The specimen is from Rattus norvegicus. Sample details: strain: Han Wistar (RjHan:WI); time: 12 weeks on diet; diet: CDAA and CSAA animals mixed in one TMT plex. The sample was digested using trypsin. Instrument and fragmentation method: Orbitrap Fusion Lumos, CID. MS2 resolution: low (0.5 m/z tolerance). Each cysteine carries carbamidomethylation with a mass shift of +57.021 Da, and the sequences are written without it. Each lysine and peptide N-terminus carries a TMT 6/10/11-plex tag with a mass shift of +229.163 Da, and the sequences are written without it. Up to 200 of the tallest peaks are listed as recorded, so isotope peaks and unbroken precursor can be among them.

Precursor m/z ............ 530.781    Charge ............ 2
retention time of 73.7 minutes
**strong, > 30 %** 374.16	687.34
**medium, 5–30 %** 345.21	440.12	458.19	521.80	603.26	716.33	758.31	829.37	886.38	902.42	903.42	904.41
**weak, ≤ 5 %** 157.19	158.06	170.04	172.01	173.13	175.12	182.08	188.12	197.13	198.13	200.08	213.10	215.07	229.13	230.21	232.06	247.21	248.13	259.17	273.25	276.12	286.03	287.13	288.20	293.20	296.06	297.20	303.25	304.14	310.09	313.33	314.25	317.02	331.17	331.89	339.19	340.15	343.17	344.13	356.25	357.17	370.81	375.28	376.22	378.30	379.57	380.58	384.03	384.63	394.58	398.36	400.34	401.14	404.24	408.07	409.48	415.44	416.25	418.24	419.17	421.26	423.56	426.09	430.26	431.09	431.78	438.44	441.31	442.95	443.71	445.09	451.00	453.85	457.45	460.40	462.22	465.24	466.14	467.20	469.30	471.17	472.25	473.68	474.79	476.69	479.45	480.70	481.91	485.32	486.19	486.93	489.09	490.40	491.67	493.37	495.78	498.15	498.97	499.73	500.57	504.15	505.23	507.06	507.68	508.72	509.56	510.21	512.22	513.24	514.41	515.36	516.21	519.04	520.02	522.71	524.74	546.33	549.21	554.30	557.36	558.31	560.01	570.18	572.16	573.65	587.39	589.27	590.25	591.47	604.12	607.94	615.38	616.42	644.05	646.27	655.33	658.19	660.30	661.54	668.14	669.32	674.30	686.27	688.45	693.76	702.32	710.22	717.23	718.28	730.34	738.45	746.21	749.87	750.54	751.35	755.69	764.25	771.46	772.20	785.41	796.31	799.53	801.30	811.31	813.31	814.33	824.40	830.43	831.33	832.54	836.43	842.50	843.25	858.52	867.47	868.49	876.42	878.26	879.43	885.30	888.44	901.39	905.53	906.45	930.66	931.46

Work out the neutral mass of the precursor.
1059.547 Da, from (m/z − 1.00728) × 2.

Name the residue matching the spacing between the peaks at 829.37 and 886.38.
Taking the difference yields 57.01, in agreement with glycine (G), residue mass 57.02.

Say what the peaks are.
y1 = 175.12 | y4 = 374.16 | y7 = 603.26 | y8 = 716.33 | b1 = 345.21 | b2 = 458.19 | b3 = 515.36 | b5 = 687.34 | b6 = 758.31 | b7 = 829.37 | b8 = 886.38 | y1-17 = 158.06 | y2-17 = 215.07 | y4-17 = 357.17 | b2-18 = 440.12 | a6 = 730.34 | precursor-18^2 = 521.80 | y4 13C = 375.28 | b2-18 13C = 441.31 | b3 13C = 516.21 | y7 13C = 604.12 | b5 13C = 688.45 | y8 13C = 717.23 | b7 13C = 830.43

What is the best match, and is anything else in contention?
{"DLGGDAAGR": "99%"}

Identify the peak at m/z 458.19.
The m/z 458.19 peak is b2, meaning the first 2 residues (DL), charge 1+.

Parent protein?
Heterogeneous nuclear ribonucleoprotein U (Hnrnpu, Q6IMY8), residues 60 to 68.

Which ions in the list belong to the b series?
b1, b2, b3, b5, b6, b7 and b8.